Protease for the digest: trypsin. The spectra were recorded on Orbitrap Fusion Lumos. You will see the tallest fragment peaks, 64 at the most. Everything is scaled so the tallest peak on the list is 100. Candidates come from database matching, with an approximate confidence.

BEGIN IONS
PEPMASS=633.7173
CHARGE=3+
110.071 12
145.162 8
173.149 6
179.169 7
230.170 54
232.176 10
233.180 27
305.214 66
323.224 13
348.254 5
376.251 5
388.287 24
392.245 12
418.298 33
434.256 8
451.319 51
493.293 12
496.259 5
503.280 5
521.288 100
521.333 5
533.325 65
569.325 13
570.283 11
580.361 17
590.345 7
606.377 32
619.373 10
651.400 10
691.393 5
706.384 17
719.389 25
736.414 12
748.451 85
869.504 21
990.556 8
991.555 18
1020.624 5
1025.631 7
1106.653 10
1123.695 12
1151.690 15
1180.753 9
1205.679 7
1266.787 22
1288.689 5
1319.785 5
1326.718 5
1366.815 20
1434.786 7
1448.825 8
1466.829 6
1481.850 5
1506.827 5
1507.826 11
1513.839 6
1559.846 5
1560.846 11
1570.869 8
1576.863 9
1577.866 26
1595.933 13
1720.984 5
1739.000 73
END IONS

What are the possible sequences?
[TMTpro]-LDGEK[TMTpro]PAEK[TMTpro] - near certain

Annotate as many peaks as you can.
305.214 intact tag | 418.298 b1 | 451.319 y1 | 533.325 b2 | 580.361 y2 | 590.345 b3 | 619.373 internal GEK[TMTpro] | 651.400 y3 | 691.393 a4 | 719.389 b4 | 748.451 y4 | 1123.695 a5 | 1151.690 b5 | 1180.753 y5 | 1319.785 b7 | 1366.815 y7 | 1448.825 b8 | 1481.850 y8